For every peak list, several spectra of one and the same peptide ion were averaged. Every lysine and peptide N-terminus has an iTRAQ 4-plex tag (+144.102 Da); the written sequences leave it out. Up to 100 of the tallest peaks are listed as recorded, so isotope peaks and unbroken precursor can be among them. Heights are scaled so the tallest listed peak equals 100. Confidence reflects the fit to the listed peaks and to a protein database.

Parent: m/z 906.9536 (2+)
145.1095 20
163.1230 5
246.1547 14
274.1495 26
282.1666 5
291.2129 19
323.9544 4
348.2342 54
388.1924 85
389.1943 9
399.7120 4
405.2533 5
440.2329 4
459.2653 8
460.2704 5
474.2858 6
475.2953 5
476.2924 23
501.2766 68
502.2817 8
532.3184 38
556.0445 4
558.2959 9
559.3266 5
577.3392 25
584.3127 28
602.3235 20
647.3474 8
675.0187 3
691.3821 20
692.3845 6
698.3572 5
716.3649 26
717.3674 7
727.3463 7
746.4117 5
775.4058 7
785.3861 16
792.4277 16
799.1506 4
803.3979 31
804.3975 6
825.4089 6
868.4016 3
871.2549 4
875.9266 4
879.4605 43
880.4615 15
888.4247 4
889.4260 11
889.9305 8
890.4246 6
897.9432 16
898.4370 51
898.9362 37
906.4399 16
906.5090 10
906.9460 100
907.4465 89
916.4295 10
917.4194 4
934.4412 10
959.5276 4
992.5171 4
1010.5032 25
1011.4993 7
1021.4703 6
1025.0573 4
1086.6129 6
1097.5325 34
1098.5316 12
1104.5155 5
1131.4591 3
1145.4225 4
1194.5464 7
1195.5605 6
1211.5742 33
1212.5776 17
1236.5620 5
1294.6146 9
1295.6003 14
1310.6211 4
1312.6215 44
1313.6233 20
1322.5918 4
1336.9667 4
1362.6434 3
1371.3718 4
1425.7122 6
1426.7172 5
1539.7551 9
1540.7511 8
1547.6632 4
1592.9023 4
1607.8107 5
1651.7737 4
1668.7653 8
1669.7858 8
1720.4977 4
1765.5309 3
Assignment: ENITNSMSTNTQGK [99%]
PTMs: only the fixed ones | Formula: C67[13C]6H125N21[15N]2O28S | Theoretical neutral mass: 1811.8927 Da | Intensity explained: 83% | Cleavages seen: 13 of 13 | Order not shown by the fragments: none
Identified fragments: 291.2129: y1, 348.2342: y2, 476.2924: y3, 577.3392: y4, 691.3821: y5, 792.4277: y6, 879.4605: y7, 440.2329: y7^2+, 1010.5032: y8, 1097.5325: y9, 1211.5742: y10, 1312.6215: y11, 1425.7122: y12, 1539.7551: y13, 274.1495: b1, 388.1924: b2, 501.2766: b3, 602.3235: b4, 716.3649: b5, 803.3979: b6, 934.4412: b7, 1021.4703: b8, 1236.5620: b10, 459.2653: y3-NH3, 559.3266: y4-H2O, 775.4058: y6-NH3, 1194.5464: y10-NH3, 1294.6146: y11-H2O, 1295.6003: y11-NH3, 584.3127: b4-H2O, 698.3572: b5-H2O, 785.3861: b6-H2O, 916.4295: b7-H2O, 917.4194: b7-NH3, 1104.5155: b9-H2O, 246.1547: a1, 906.4399: a7, 897.9432: p-H2O^2+, 898.4370: p-NH3^2+, 906.9460: p^2+, 145.1095: cleaved tag, 389.1943: b2 M+1, 460.2704: y3-NH3 M+1, 502.2817: b3 M+1, 692.3845: y5 M+1, 717.3674: b5 M+1, 804.3975: b6 M+1, 880.4615: y7 M+1, 898.9362: p-NH3^2+ M+1, 907.4465: p^2+ M+1, 1011.4993: y8 M+1, 1098.5316: y9 M+1, 1195.5605: y10-NH3 M+1, 1212.5776: y10 M+1, 1313.6233: y11 M+1, 1426.7172: y12 M+1, 1540.7511: y13 M+1

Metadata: Derived from Plasmodium falciparum. Fragmentation | HCD.